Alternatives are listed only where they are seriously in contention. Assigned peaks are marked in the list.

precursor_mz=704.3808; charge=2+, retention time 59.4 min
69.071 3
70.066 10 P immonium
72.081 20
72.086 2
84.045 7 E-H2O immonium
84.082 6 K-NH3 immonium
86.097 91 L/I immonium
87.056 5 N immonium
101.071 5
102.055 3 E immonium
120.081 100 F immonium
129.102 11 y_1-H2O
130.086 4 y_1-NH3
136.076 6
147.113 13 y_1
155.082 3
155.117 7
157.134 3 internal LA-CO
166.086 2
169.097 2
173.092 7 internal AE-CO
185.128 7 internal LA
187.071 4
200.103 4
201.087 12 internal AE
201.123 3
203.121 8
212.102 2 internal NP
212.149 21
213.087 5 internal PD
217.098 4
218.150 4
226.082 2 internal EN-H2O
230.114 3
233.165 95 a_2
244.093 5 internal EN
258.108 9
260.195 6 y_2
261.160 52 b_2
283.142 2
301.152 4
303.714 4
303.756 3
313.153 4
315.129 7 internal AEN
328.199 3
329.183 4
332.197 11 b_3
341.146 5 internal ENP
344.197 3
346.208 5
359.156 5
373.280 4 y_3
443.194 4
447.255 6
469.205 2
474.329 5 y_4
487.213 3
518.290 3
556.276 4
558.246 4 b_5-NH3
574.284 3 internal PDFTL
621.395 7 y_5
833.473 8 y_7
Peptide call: FLAENPDFTLLK
Posterior probability: 99%
Other candidates: none
Chemical formula: C67H102N14O19 | Theoretical neutral mass: 1406.7446 Da | Precursor error: +1.8 ppm | Cleavages seen: 8 of 11 | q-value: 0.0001 | Species: Fructobacillus tropaeoli | Observed mass: 1406.747 Da

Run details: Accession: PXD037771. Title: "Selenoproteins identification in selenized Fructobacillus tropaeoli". Sample from Fructobacillus tropaeoli. Sample details: strain: CRL 2034; material: cell-free extract; medium: MRSf; time: 24 h growth; extract: size-exclusion chromatography selenium peak fraction, trypsin digest. Protein cleavage by trypsin. Note that the data were acquired on Q Exactive HF with HCD fragmentation.